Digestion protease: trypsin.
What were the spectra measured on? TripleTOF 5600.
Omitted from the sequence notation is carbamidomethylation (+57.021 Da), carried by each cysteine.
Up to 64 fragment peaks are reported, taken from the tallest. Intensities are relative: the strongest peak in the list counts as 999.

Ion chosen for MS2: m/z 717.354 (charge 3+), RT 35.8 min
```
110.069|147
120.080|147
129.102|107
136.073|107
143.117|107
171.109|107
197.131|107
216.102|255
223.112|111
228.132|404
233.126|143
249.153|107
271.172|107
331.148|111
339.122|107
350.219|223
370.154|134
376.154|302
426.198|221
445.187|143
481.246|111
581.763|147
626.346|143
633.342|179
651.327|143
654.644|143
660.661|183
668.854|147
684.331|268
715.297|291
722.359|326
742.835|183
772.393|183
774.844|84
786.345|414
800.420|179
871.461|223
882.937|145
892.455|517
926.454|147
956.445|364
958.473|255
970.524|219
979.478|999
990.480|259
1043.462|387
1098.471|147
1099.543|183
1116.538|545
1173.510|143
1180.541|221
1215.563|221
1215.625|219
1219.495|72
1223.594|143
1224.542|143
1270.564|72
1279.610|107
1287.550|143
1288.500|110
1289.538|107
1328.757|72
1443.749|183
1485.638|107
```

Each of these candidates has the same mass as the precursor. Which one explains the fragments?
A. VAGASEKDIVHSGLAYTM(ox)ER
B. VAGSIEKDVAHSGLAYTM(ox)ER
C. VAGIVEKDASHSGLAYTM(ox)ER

A: VAGASEKDIVHSGLAYTM(ox)ER.

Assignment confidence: confident, 99%
Ion assignments: y5 = 715.297, y6 = 786.345, y8 = 956.445, y9 = 1043.462, y10 = 1180.541, y11 = 1279.610, y15^2+ = 882.937, y16^2+ = 926.454, y18^2+ = 990.480, y19^3+ = 684.331, b2 = 171.109, b3 = 228.132, b9 = 871.461, b10 = 970.524, y8-CH4SO = 892.455, y10-CH4SO = 1116.538, y10-H2O^2+ = 581.763, y18-CH4SO^2+ = 958.473, b19-H2O^2+ = 979.478, a2 = 143.117, internal-IVH = 350.219, imm. H = 110.069, imm. Y = 136.073